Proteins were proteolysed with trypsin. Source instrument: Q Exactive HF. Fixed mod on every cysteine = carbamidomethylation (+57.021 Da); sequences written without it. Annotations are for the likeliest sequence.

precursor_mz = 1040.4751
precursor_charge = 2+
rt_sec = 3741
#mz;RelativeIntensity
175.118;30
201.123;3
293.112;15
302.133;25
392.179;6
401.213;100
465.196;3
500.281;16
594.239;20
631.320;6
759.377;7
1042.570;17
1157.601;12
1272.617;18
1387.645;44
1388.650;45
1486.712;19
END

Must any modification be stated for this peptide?
The answer is no.

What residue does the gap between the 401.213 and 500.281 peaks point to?
A difference of 99.068 is observed; it matches valine (V), residue mass 99.068.

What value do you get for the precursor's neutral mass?
Multiplying (m/z − 1.00728) by 2 gives a neutral mass of 2078.936 Da.

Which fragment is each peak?
| m/z | ion |
|---|---|
| 175.118 | y1 +R |
| 401.213 | y3 +PE |
| 500.281 | y4 +V |
| 631.320 | y5 +M |
| 759.377 | y6 +Q |
| 1042.570 | y9 +GLL |
| 1157.601 | y10 +D |
| 1272.617 | y11 +D |
| 1387.645 | y12 +D |
| 1486.712 | y13 +V |
| 302.133 | b3 +SDV |
| 465.196 | b4 +Y |
| 594.239 | b5 +E |
| 293.112 | internal-YE |
| 392.179 | internal-VYE |
| 1388.650 | y12 isotope |

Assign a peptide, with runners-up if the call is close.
{"SDVYEVDDDGLLQMVPER": "90%"}

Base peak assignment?
At m/z 401.213: y3, corresponding to the last 3 residues (PER), charge 1+.